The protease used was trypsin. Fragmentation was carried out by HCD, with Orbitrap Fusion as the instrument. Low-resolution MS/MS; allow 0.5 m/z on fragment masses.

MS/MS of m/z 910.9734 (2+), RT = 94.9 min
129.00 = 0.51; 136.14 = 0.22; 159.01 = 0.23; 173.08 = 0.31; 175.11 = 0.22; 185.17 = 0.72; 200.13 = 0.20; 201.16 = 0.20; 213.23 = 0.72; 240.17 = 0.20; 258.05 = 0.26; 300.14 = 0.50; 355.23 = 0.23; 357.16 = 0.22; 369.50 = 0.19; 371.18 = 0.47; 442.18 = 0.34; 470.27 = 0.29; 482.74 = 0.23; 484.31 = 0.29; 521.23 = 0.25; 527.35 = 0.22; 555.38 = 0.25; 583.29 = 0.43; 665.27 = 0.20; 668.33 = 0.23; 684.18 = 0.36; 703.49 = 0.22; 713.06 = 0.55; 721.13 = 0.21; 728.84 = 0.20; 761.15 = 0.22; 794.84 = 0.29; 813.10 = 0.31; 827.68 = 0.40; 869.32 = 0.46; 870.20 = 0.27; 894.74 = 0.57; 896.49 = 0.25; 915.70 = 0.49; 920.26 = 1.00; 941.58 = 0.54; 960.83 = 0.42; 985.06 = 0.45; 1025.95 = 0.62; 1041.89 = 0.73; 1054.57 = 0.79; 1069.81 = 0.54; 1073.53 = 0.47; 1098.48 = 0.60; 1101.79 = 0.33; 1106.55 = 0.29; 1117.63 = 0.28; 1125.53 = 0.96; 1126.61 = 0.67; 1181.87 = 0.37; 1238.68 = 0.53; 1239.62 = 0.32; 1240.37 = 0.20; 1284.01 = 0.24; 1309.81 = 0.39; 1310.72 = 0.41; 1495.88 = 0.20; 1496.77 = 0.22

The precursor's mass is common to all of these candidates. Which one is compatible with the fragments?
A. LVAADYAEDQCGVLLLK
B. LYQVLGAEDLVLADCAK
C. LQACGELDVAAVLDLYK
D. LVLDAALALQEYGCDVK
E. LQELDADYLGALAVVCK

Answer: D (LVLDAALALQEYGCDVK).

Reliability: 0.99
Labelled peaks: imm(Y) 136.14 | a2 185.17 | b2 213.23 | a5 484.31 | y5 521.23 | a6 555.38 | b6 583.29 | y8 941.58 | y9 1054.57 | y10 1125.53 | y10 isotope 1126.61 | y11 1238.68 | y11 isotope 1239.62 | y12 1309.81 | y14 1495.88 | y14 isotope 1496.77